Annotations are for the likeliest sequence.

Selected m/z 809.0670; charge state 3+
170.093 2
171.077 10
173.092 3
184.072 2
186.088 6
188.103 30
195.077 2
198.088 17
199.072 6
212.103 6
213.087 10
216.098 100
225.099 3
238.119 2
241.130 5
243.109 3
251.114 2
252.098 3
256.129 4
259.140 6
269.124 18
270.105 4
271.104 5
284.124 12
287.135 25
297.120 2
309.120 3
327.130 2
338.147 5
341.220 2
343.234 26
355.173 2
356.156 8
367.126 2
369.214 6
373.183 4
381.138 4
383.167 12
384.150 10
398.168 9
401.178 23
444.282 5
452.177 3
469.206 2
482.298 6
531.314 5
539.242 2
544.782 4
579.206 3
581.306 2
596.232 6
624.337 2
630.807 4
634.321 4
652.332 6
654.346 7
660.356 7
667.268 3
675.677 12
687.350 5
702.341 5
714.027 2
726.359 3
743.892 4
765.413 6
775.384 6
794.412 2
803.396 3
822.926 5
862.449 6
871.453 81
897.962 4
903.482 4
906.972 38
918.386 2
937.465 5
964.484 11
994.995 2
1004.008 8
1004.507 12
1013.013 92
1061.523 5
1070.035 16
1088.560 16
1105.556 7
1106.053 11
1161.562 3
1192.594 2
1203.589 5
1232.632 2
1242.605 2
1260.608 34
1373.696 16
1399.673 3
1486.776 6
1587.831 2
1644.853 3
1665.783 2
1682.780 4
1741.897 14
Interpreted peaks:
- 343.234: y3 +PVK
- 444.282: y4 +T
- 531.314: y5 +S
- 660.356: y6 +E
- 775.384: y7 +D
- 903.482: y8 +K
- 1088.560: y10 +GQ
- 544.782: y10++
- 1203.589: y11 +D
- 1260.608: y12 +G
- 630.807: y12++
- 1373.696: y13 +I
- 687.350: y13++
- 1486.776: y14 +L
- 743.892: y14++
- 1587.831: y15 +T
- 794.412: y15++
- 1644.853: y16 +G
- 822.926: y16++
- 1741.897: y17 +P
- 871.453: y17++
- 906.972: y18++ +A
- 964.484: y19++ +D
- 1013.013: y20++ +P
- 1070.035: y21++ +N
- 1105.556: y22++ +A
- 216.098: b2 +NT
- 287.135: b3 +A
- 401.178: b4 +N
- 1242.605: y12-H2O
- 862.449: y17-H2O++
- 897.962: y18-H2O++
- 1004.008: y20-H2O++
- 1004.507: y20-NH3++
- 1061.523: y21-NH3++
- 198.088: b2-H2O
- 199.072: b2-NH3
- 269.124: b3-H2O
- 270.105: b3-NH3
- 383.167: b4-H2O
- 384.150: b4-NH3
- 596.232: b6-NH3
- 667.268: b7-NH3
- 188.103: a2
- 259.140: a3
- 373.183: a4
- 803.396: prec-NH3+++
- 173.092: internal TA
- 186.088: internal AN
- 212.103: internal NP
- 213.087: internal PD
- 238.119: internal PGT-H2O
- 256.129: internal PGT
- 284.124: internal PDA
- 327.130: internal NPD
- 369.214: internal PGTL
- 398.168: internal ANPD
- 482.298: internal PGTLI
- 539.242: internal PDAPGT
- 1106.053: y22++ isotope
Suggested sequence: NTANPDAPGTLIGDGQKDESTPVK, probability 99%
Elemental formula: C101H165N29O40
Precursor mass error: +1.0 ppm
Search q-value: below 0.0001
Protein match: Bifunctional aspartokinase/homoserine dehydrogenase (thrA, A0A6L9JP66)
Protein positions: 284-307
Protein's organism: Photorhabdus laumondii
Observed mass: 2424.179 Da

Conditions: Biological source: Photorhabdus laumondii. Proteolysis was carried out with trypsin. The instrument was Q Exactive.